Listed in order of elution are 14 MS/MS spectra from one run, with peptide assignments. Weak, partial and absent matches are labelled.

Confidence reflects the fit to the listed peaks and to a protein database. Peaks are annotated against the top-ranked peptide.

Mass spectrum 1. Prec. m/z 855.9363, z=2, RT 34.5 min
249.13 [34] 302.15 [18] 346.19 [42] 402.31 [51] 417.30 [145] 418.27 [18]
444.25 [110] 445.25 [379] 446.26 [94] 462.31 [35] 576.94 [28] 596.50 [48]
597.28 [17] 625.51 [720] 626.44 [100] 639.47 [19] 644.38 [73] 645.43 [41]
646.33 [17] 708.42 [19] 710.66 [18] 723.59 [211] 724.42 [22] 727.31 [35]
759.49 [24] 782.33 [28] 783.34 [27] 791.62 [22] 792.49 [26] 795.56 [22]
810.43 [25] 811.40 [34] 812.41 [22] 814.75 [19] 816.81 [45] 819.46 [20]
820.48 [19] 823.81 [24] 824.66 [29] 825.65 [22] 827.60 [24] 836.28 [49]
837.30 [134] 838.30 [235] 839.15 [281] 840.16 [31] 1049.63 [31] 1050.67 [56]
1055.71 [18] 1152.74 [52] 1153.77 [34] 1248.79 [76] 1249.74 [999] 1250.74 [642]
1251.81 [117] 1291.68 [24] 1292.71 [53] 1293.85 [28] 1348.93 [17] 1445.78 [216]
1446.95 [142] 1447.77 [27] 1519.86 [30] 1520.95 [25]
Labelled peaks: y3 +QVR (402.31) | y5 +QN (644.38) | y6 +N(deam) (759.49) | y10 (1152.74) | y10++ (576.94) | y11 +P (1249.74) | y11++ (625.51) | y13 +PV (1445.78) | y13++ (723.59) | b4 (462.31) | b2-NH3 (249.13) | b3-NH3 (346.19) | b4-H2O (444.25) | b4-NH3 (445.25) | b6-NH3 (639.47) | b10-H2O (1049.63) | b10-NH3 (1050.67) | b12-H2O (1291.68) | b12-NH3 (1292.71) | b14-NH3 (1519.86) | b4-NH3 13C (446.26) | y10 13C (1153.77) | y11 13C (1250.74) | b12-NH3 13C (1293.85) | y13 13C (1446.95) | b14-NH3 13C (1520.95)
Suggested sequence: QHPVPPPAQN(deam)QNQVR
Probability: 0.80
Not ruled out: QHPVPPPAQNQN(deam)QVR (confidence 0.20)
These differ only in where the modification sits.
Precursor neutral mass: 1709.858 Da

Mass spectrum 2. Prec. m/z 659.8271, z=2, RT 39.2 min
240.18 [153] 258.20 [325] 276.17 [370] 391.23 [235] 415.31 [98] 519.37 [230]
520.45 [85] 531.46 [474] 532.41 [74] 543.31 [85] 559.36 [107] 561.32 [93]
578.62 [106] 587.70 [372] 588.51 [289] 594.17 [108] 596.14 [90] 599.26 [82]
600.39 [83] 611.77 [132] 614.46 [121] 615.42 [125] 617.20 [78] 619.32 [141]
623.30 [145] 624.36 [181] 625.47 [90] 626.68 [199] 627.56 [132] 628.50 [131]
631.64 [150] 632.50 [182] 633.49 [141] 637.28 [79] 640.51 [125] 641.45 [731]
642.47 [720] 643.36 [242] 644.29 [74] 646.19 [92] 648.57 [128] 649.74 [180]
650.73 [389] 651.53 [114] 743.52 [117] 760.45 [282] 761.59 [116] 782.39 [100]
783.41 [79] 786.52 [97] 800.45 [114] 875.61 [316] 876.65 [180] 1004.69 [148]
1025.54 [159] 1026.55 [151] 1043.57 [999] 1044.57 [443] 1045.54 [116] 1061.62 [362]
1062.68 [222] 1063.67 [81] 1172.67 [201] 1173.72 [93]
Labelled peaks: y2 +EK (276.17) | y3 +D (391.23) | y4 +K (519.37) | y5 +I (632.50) | y6 +Q (760.45) | y7 +N(deam) (875.61) | y8 +E (1004.69) | y9 +G (1061.62) | y9++ (531.46) | y10++ +I (587.70) | y11++ +S (631.64) | b3 +GSI (258.20) | b6 +GEN(deam) (559.36) | b8 +QI (800.45) | b10 +KD (1043.57) | b11 +E (1172.67) | y5-H2O (614.46) | y5-NH3 (615.42) | y6-NH3 (743.52) | b3-H2O (240.18) | b8-H2O (782.39) | b10-H2O (1025.54) | p-H2O++ (650.73) | y4 13C (520.45) | y6 13C (761.59) | y7 13C (876.65) | b10 13C (1044.57) | y9 13C (1062.68) | b11 13C (1173.72)
Suggested sequence: GSIGEN(deam)QIKDEK
Probability: 0.95
Modifications: deamidation on N6
Explained intensity: 57%
Precursor neutral mass: 1317.640 Da

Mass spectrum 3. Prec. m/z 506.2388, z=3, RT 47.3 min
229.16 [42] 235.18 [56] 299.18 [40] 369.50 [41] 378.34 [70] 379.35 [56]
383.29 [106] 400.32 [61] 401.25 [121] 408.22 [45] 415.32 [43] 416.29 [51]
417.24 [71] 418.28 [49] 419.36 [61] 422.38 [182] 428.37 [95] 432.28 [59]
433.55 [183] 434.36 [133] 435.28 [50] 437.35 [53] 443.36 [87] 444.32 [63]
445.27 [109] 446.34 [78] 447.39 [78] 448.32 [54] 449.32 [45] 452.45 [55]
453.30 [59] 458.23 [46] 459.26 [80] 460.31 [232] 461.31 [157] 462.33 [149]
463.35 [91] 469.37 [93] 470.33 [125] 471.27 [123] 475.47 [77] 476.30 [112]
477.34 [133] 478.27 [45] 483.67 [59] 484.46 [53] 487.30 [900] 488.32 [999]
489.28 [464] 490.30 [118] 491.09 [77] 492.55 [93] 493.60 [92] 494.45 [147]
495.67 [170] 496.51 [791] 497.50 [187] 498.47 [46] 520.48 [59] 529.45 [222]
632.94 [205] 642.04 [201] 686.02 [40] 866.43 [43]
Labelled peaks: no ion series assigned
Suggested sequence: no reliable match
Precursor neutral mass: 1515.695 Da

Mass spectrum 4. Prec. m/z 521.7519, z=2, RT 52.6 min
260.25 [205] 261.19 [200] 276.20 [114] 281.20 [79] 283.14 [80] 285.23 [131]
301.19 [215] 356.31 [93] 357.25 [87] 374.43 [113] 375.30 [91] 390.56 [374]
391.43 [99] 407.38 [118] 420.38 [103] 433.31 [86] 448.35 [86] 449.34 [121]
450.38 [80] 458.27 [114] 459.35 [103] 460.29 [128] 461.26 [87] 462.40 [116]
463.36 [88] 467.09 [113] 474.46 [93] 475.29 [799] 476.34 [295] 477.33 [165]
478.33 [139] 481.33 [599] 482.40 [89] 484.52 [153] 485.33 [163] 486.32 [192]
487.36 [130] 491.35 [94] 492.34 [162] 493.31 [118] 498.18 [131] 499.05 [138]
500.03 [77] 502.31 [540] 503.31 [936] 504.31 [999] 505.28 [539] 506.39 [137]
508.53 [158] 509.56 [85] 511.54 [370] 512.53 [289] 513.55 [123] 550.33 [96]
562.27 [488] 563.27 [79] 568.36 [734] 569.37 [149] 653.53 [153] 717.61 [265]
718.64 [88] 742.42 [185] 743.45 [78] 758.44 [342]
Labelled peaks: y3 +PAN (301.19) | y4 +C(pam) (475.29) | y5 +S (562.27) | y7 +PV (758.44) | b3 +GVQ (285.23) | b5 +PV (481.33) | b6 +S (568.36) | b7 +C(pam) (742.42) | y3-H2O (283.14) | b6-H2O (550.33) | y4 13C (476.34) | b5 13C (482.40) | y5 13C (563.27) | b6 13C (569.37) | b7 13C (743.45)
Suggested sequence: GVQPVSC(pam)PAN
Probability: 0.40
Precursor neutral mass: 1041.489 Da

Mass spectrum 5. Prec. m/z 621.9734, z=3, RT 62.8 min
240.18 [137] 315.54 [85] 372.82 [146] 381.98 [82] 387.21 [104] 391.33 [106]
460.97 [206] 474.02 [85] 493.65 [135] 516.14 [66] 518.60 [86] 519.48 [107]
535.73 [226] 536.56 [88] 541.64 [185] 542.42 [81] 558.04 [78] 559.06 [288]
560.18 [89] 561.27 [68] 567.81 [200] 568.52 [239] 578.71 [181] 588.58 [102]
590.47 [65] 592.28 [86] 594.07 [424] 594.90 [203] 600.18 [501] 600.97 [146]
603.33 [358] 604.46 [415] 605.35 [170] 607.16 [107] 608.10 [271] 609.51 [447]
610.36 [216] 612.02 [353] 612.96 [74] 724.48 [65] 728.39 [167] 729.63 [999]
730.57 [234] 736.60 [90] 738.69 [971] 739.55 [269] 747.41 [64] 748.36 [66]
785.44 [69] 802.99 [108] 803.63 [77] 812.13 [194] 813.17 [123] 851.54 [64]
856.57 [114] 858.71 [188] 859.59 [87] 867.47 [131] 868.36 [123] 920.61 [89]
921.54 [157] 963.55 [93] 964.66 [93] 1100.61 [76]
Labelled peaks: y3 +PFK (391.33) | y4 +K (519.48) | y6++ +DK (381.98) | y10++ (567.81) | y13++ +PED (738.69) | b11++ (609.51) | b2-H2O (240.18) | b11-H2O++ (600.18) | b13-H2O++ (728.39)
Suggested sequence: Q(deam)KMPEDGLSDDKKPFK
Probability: 0.75
Not ruled out: QKMPEDGLSDDKKPFK at M+1 (confidence 0.15)
The extra dalton could be deamidation or an isotope peak.
Precursor neutral mass: 1862.898 Da

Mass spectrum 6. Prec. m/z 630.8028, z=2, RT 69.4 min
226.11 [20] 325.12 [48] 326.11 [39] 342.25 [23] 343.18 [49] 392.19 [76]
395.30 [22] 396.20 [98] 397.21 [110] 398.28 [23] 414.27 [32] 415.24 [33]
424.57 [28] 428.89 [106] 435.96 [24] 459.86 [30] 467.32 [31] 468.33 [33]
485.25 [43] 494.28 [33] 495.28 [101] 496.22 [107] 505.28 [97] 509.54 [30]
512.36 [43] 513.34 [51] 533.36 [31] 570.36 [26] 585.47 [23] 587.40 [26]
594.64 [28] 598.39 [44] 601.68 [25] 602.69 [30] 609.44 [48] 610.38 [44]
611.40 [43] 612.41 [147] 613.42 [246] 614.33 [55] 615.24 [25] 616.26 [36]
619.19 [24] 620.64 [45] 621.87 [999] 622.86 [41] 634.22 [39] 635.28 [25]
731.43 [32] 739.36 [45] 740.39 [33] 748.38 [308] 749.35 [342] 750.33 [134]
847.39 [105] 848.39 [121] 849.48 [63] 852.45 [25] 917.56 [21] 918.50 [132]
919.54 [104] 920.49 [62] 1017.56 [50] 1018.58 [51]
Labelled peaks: y3 +C(cam)GR (392.19) | y4 +L (505.28) | y6 +NE (748.38) | y7 +V (847.39) | y8 +A (918.50) | y9 +V (1017.56) | b3 +QN(deam)V (343.18) | b4 +A (414.27) | b5 +V (513.34) | y5-H2O (616.26) | y6-NH3 (731.43) | b2-H2O (226.11) | b3-H2O (325.12) | b4-H2O (396.20) | b4-NH3 (397.21) | b5-H2O (495.28) | b5-NH3 (496.22) | b7-NH3 (739.36) | b8-NH3 (852.45) | a5 (485.25) | p-H2O++ (621.87) | b4-NH3 13C (398.28)
Suggested sequence: QN(deam)VAVNELC(cam)GR
Probability: 0.90
Not ruled out: QNVAVN(deam)ELC(cam)GR (confidence 0.05)
These differ only in where the modification sits.
Modifications: deamidation on N2 and carbamidomethylation on C9
Explained intensity: 52%
Precursor neutral mass: 1259.591 Da

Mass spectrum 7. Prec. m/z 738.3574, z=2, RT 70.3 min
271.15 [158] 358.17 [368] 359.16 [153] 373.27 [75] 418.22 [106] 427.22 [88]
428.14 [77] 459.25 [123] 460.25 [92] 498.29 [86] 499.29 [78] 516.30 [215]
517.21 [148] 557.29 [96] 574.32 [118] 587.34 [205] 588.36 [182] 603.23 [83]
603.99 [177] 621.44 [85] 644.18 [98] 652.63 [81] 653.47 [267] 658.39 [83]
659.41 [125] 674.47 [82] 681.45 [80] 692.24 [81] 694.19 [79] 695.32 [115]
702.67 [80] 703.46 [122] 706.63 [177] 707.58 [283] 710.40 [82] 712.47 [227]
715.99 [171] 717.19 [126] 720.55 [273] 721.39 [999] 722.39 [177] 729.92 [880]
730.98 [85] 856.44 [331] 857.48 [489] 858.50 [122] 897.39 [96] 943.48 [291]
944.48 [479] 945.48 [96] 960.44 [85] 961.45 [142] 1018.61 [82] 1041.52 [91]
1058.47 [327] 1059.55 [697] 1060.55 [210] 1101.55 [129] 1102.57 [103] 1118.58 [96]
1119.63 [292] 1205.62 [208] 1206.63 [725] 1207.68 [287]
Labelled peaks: y3 +PNK (358.17) | y4 +T (459.25) | y5 +G (516.30) | y6 +A (587.34) | y7 +A (658.39) | y9 +PT (856.44) | y10 +S (943.48) | y11 +S(fo) (1058.47) | y12 +F (1205.62) | b3 +GNV (271.15) | b4 +F (418.22) | b10 (960.44) | b12 +GT (1118.58) | y5-H2O (498.29) | y11-NH3 (1041.52) | b6-NH3 (603.23) | b12-NH3 (1101.55) | b12-NH3 13C (1102.57)
Suggested sequence: GNVFS(fo)SPTAAGTPNK
Probability: 0.75
Not ruled out: GNVFSS(fo)PTAAGTPNK (confidence 0.10)
These differ only in where the modification sits.
Precursor neutral mass: 1474.700 Da

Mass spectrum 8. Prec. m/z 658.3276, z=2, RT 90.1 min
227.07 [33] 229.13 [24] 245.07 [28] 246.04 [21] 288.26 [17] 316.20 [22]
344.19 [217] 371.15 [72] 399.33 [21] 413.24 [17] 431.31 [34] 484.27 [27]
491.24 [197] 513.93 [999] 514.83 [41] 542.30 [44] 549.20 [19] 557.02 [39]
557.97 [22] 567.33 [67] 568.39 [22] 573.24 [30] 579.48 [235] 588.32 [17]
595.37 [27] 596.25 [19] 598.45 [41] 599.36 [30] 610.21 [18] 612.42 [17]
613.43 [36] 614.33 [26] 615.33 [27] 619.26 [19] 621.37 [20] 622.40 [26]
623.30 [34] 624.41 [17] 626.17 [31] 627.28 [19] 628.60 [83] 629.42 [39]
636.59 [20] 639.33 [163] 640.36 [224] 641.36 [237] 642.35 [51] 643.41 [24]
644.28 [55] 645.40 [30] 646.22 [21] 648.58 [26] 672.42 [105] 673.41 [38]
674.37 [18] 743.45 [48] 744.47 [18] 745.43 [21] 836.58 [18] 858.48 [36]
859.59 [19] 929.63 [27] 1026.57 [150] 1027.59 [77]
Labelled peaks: y2 +LR (288.26) | y5 +PLC(pam) (672.42) | y6 +A (743.45) | y7 +D (858.48) | y8 +A (929.63) | y9 +P (1026.57) | y9++ (513.93) | y10++ +M (579.48) | b6 (573.24) | b7 +A (644.28) | b7 13C (645.40) | y5 13C (673.41) | y6 13C (744.47) | y7 13C (859.59) | y9 13C (1027.59)
Suggested sequence: SAMPADAPLC(pam)LR
Probability: 0.75
Precursor neutral mass: 1314.641 Da

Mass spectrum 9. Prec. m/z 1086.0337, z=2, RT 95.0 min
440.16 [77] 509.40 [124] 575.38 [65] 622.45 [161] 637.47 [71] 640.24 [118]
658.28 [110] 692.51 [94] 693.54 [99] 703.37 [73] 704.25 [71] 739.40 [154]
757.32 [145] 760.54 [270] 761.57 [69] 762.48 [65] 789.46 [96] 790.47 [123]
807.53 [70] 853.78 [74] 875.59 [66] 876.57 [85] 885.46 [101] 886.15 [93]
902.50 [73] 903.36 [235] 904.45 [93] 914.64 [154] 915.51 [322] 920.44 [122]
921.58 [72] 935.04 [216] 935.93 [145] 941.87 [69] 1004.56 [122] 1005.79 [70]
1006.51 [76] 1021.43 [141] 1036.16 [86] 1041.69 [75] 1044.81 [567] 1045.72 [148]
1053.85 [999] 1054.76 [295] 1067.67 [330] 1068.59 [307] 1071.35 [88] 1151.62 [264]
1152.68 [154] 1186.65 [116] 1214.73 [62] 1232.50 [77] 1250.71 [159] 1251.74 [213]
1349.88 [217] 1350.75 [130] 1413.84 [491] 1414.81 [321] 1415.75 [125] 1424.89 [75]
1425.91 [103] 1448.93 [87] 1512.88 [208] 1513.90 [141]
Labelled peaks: y5 (575.38) | y6 +K (703.37) | y7 +G (760.54) | y8 +D (875.59) | y9 +E (1004.56) | y10 +M(ox) (1151.62) | y11 +V (1250.71) | y12 +Y (1413.84) | y13 +V (1512.88) | y16++ +GSL (885.46) | y17++ +V (935.04) | b7 (658.28) | b9 +VY (920.44) | b5-H2O (440.16) | b8-H2O (739.40) | b9-H2O (902.50) | b8 or y13++ (757.32) | y7 13C (761.57) | b9 13C (921.58) | y10 13C (1152.68) | y12 13C (1414.81) | y13 13C (1513.90)
Suggested sequence: EGDVGSLVYVM(ox)EDGKVEVTK at M+1
Probability: 0.99
Modifications: oxidation on M11
Explained intensity: 34%
Precursor neutral mass: 2170.053 Da (M+1 peak)

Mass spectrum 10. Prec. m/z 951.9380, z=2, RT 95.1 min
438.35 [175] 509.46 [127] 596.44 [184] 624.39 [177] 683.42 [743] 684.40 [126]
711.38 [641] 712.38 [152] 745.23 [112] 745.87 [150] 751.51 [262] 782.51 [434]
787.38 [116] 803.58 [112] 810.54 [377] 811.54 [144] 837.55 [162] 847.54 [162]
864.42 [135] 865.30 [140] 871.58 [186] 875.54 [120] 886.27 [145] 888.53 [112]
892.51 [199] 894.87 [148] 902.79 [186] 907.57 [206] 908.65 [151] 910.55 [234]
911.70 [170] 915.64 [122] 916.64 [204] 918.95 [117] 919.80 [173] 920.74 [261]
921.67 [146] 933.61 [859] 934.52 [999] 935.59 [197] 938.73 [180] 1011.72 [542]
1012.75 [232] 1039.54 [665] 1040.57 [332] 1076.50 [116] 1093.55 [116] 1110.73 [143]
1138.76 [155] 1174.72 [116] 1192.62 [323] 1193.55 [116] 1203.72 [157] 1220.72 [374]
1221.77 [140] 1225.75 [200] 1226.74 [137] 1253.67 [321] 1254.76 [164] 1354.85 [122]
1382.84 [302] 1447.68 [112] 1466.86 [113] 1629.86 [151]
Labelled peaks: y3 +YQK (438.35) | y4 +A (509.46) | y5 +S(fo) (624.39) | y6 +S (711.38) | y7 +V (810.54) | y9 +TQ (1039.54) | y10 +V (1138.76) | y11 +D (1253.67) | y12 +E (1382.84) | b8 (864.42) | b10 +TQ (1093.55) | b11 +V (1192.62) | b10-NH3 (1076.50) | b14-H2O (1447.68) | y6 13C (712.38) | y7 13C (811.54) | y9 13C (1040.57) | b11 13C (1193.55) | y11 13C (1254.76)
Suggested sequence: NASTFEDVTQVSS(fo)AYQK
Probability: 0.50
Not ruled out: NASTFEDVTQVS(fo)SAYQK (confidence 0.35)
These differ only in where the modification sits.
Precursor neutral mass: 1901.861 Da

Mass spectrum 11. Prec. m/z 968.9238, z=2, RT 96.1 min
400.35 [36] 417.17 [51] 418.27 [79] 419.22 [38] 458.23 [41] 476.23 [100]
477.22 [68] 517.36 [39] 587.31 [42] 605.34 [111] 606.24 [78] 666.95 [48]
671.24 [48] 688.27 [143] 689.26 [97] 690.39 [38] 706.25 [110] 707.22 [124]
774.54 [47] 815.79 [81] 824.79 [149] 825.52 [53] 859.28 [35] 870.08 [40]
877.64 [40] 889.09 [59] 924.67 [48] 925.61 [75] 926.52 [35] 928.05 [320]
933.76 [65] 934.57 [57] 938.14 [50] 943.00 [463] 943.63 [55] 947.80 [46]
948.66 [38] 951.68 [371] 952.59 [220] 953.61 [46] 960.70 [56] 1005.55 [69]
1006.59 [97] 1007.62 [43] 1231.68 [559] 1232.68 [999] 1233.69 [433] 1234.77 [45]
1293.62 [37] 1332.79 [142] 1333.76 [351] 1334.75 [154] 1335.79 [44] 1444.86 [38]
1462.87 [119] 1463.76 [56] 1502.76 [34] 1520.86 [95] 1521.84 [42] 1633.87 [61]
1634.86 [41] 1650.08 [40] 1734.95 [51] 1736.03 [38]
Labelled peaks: y4 (418.27) | y5 +V (517.36) | y7 +EQ (774.54) | y9 +GC(pam) (1005.55) | y11 +PE (1231.68) | y12 +T (1332.79) | y12++ (666.95) | y14++ +WE (824.79) | y15++ +E (889.09) | b3 +C(cam)EW (476.23) | b4 +E (605.34) | b5 +T (706.25) | y4-H2O (400.35) | y13-NH3 (1444.86) | b3-H2O (458.23) | b4-H2O (587.31) | b5-H2O (688.27) | b12-NH3 (1502.76)
Suggested sequence: C(cam)EWETPEGC(pam)EQVLTGK
Probability: 0.65
Precursor neutral mass: 1935.833 Da

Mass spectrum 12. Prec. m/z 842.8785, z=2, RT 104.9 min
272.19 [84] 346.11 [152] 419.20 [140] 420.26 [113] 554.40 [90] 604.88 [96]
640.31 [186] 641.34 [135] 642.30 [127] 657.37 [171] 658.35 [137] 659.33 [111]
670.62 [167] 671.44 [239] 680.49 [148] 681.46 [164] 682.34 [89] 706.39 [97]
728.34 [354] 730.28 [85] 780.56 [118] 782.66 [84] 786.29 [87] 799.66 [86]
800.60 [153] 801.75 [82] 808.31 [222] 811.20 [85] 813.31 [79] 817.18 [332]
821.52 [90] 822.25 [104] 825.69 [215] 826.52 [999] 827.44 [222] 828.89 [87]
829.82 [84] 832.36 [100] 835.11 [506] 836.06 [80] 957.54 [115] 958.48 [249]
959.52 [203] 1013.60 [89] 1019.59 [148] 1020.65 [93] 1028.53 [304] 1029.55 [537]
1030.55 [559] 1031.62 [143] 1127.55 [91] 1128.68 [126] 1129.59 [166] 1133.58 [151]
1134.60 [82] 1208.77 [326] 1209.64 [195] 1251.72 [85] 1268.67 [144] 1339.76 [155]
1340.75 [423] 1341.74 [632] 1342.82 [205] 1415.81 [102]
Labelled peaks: y2 +PR (272.19) | y3 +F (419.20) | y5 +NF (680.49) | y7 +NY (957.54) | y8 +A (1028.53) | y9 +V (1127.55) | y11 +PD (1339.76) | y11++ (670.62) | b3 +C(pam)GN (346.11) | b6 +PDV (657.37) | b7 +A (728.34) | y6-NH3 (826.52) | b6-NH3 (640.31) | y6-NH3 13C (827.44)
Suggested sequence: C(pam)GNPDVANYNFFPR
Probability: 0.70
Precursor neutral mass: 1683.742 Da

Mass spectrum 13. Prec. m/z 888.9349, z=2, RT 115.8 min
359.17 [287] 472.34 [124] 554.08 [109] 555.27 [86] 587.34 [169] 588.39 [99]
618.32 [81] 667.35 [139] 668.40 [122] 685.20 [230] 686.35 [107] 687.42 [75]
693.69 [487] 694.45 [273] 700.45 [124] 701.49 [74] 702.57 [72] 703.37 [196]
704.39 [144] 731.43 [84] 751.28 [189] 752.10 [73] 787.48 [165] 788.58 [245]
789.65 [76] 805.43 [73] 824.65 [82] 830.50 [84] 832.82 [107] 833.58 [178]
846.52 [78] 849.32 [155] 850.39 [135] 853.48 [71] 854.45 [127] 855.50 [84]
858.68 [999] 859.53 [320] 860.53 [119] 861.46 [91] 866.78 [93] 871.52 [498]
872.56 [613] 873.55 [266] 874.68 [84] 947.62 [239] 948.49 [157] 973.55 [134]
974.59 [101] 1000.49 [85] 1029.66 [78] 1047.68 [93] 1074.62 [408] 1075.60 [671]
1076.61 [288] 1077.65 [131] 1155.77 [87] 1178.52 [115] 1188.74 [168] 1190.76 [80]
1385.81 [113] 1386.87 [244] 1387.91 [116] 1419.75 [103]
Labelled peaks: y3 +PSR (359.17) | y4 +L (472.34) | y5 +S(fo) (587.34) | y6 +L (700.45) | y7 +S (787.48) | y8 +A (858.68) | y9 +D (973.55) | y10 +T (1074.62) | y13 +PTI (1385.81) | y13++ (693.69) | y15++ +FD (824.65) | b6 (703.37) | b11 (1190.76) | y6 13C (701.49) | y8 13C (859.53) | y9 13C (974.59)
Suggested sequence: EFDPTITDASLS(fo)LPSR
Probability: 0.90
Modifications: formylation on S12
Explained intensity: 34%
Precursor neutral mass: 1775.855 Da

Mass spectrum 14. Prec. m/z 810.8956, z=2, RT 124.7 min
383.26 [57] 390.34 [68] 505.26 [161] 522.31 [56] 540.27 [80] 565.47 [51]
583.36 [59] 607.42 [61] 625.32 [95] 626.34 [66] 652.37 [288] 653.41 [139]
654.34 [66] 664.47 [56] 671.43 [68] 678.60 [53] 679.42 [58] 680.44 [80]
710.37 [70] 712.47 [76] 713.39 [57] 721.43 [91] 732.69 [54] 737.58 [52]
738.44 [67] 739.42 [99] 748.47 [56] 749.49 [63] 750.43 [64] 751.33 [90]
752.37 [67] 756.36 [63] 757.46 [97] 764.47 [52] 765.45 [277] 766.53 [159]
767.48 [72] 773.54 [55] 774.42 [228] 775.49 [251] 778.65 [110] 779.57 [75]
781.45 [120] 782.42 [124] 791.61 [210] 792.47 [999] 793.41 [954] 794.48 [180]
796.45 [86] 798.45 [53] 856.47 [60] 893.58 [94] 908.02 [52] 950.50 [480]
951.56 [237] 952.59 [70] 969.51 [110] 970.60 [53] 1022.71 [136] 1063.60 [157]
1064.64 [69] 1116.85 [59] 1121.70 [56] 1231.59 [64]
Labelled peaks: y3 +SQR (390.34) | y4 +D (505.26) | y5 +F (652.37) | y6 +I (765.45) | y7 +Q (893.58) | y8 +G (950.50) | y9 +L (1063.60) | b6 (671.43) | b8 +GQ (856.47) | b9 +I (969.51) | b11 +FD (1231.59) | y6-NH3 (748.47) | b5-H2O (540.27) | b7-H2O (710.37) | y6 13C (766.53) | b9 13C (970.60) | y9 13C (1064.64)
Suggested sequence: (fo)-ELSEALGQIFDSQR
Probability: 0.50
Not ruled out: ELS(fo)EALGQIFDSQR (confidence 0.35)
These differ only in where the modification sits.
Precursor neutral mass: 1619.777 Da

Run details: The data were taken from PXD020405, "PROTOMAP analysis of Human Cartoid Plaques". The sample comes from Homo sapiens. Recorded for this sample: material: carotid atherosclerotic plaque tissue; clinical group: carotid atherosclerosis; method: SDS-PAGE in-gel tryptic digest, label-free LC-MS/MS; fraction: gel band 7. Digestion enzyme: trypsin. Note that fragmentation was by CID. Low-resolution MS/MS; allow 0.5 m/z on fragment masses.